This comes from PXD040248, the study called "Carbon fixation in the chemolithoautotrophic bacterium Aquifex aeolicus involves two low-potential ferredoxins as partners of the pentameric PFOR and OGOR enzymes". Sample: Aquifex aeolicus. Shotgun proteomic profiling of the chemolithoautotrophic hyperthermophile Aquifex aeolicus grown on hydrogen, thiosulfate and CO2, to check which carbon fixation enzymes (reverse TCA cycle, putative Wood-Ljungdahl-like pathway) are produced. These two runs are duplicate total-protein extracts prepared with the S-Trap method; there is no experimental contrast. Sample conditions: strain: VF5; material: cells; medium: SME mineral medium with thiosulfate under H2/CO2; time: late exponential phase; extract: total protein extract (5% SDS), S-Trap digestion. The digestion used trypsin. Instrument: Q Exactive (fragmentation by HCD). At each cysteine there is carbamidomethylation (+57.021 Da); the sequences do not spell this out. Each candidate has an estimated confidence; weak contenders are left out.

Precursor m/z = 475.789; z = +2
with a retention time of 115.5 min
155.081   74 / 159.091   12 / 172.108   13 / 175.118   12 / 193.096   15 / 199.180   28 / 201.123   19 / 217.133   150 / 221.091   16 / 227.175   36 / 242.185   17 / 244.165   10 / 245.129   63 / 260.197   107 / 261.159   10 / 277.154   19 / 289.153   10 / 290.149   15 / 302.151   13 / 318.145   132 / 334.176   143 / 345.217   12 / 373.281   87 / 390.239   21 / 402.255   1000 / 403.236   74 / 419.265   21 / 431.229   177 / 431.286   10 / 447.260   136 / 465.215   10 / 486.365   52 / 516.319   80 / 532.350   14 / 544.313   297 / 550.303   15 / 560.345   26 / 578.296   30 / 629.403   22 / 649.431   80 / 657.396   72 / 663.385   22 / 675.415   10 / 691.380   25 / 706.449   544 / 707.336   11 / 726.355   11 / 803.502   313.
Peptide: FPGYILIK 0.99
Elemental formula: C49H75N9O10
Calculated mass: 949.5637 Da
Peaks accounted for:
402.26: y7++
706.45: y6
803.50: y7
544.31: int(PGYIL)
431.23: int(PGYI)
217.13: a2
334.18: int(GYI)
447.26: int(GYIL)
318.15: int(PGY)
260.20: y2
373.28: y3
649.43: y5
155.08: int(PG)
657.40: int(PGYILI)
245.13: b2
486.37: y4
227.18: int(IL)
578.30: b5
199.18: int(IL-CO)
691.38: b6
663.39: a6
390.24: int(YIL)
277.15: int(YI)
242.19: y2-H2O
221.09: int(GY)
550.30: a5
193.10: int(GY-CO)
302.15: b3
345.22: y6-NH3++
465.22: b4